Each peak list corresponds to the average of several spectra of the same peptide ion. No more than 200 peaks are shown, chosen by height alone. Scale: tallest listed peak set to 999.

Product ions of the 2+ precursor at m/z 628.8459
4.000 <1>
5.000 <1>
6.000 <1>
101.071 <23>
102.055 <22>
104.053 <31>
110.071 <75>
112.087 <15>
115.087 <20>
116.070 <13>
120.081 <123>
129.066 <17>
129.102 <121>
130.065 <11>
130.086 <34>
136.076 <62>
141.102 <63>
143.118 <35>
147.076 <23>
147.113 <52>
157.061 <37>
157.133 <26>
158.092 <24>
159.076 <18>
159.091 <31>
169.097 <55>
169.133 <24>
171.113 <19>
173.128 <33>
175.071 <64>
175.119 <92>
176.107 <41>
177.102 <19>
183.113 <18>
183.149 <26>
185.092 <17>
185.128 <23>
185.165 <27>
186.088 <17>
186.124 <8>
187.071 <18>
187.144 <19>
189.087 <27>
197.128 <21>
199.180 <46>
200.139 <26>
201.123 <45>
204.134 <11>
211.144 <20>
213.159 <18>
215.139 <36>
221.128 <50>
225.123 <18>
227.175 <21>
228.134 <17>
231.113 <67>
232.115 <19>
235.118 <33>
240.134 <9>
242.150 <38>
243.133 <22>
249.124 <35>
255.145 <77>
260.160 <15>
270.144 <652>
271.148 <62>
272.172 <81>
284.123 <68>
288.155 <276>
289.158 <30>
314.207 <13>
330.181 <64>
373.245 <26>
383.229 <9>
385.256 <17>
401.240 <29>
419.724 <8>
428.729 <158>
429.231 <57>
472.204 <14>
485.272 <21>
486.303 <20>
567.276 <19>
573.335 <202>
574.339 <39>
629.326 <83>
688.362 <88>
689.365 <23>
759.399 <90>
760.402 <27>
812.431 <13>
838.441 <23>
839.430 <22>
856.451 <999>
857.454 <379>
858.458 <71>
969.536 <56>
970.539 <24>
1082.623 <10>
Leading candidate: SSLLPADSTLPR - confident, 99%
Monoisotopic mass: 1255.6772 Da
Share of listed intensity explained: 75%
Source protein: Uncharacterized lipoprotein GfcD (gfcD, P75882)
Organism: Escherichia coli
Assignments:
- R-NH3 immonium, 112.087
- PA-CO internal, 141.102
- a2, 147.076
- b2-H2O, 157.061
- y1-NH3, 158.092
- AD-CO internal, 159.076
- PA internal, 169.097
- SL-CO internal, 173.128
- b2, 175.071
- y1, 175.119
- SL-H2O internal, 183.113
- LP-CO internal, 183.149
- AD internal, 187.071
- TL-CO internal, 187.144
- ST internal, 189.087
- TL-H2O internal, 197.128
- LL-CO internal, 199.180
- SL internal, 201.123
- LP internal, 211.144
- TL internal, 215.139
- LL internal, 227.175
- y2-NH3, 255.145
- a3, 260.160
- b3-H2O, 270.144
- b3-H2O isotope, 271.148
- y2, 272.172
- PAD internal, 284.123
- b3, 288.155
- b3 isotope, 289.158
- SLL internal, 314.207
- a4, 373.245
- b4-H2O, 383.229
- y3, 385.256
- b4, 401.240
- y8-H2O 2+, 419.724
- y8 2+, 428.729
- y8 2+ isotope, 429.231
- PADST internal, 472.204
- y9 2+, 485.272
- y4, 486.303
- y5, 573.335
- y5 isotope, 574.339
- y6, 688.362
- y6 isotope, 689.365
- y7, 759.399
- y7 isotope, 760.402
- y8-H2O, 838.441
- y8-NH3, 839.430
- y8, 856.451
- y8 isotope, 857.454
- y8 2nd isotope, 858.458
- y9, 969.536
- y9 isotope, 970.539
- y10, 1082.623

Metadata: Material from Escherichia coli was analysed. Tandem mass spectra were obtained by HCD.